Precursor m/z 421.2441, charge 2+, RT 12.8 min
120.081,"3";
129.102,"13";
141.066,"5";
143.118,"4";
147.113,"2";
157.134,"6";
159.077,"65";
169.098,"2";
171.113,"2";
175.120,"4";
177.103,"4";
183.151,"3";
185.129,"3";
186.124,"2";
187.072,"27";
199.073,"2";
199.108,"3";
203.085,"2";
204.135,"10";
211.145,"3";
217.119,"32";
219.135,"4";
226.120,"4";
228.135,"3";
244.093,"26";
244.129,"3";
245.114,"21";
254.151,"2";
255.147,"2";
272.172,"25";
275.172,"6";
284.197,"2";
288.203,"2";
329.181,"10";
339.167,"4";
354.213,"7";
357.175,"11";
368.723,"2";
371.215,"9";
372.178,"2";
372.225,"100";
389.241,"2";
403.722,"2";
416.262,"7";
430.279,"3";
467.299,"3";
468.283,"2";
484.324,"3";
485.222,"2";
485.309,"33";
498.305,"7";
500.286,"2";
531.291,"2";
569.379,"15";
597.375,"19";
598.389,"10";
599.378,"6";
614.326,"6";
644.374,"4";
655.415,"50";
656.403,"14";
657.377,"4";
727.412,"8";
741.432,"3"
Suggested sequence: DAGLIPAGK - 99%
Chemical formula: C37H64N10O12; Measured neutral mass: 840.474 Da; Stretches of unproven order: D1-A2
Explained peaks:
147.113 y1 +K
204.135 y2 +G
275.172 y3 +A
372.225 y4 +P
485.309 y5 +I
598.389 y6 +L
655.415 y7 +G
187.072 b2 +DA
244.093 b3 +G
357.175 b4 +L
129.102 y1-H2O
186.124 y2-H2O
354.213 y4-H2O
468.283 y5-NH3
339.167 b4-H2O
159.077 a2
329.181 a4
143.118 int. GL-CO
169.098 int. PA
171.113 int. GL
183.151 int. IP-CO
211.145 int. IP
226.120 int. PAG
284.197 int. GLI

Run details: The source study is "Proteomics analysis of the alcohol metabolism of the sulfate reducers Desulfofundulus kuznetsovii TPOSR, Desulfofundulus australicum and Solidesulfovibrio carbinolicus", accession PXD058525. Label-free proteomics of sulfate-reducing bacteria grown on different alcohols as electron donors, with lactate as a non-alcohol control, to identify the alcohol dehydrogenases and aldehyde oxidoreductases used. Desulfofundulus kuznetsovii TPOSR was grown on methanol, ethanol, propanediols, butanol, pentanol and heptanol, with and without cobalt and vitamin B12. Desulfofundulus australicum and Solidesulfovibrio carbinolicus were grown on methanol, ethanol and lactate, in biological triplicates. Conditions of this sample: organism: Desulfofundulus kuznetsovii; strain: TPOSR; material: cells; genotype: wild type; treatment: electron donor: lactate (control); dose: 20 mM; time: mid-exponential phase; setting: 55 °C. The protease here was trypsin. The fragmentation method was HCD, and the measurements were made on Orbitrap Exploris 480.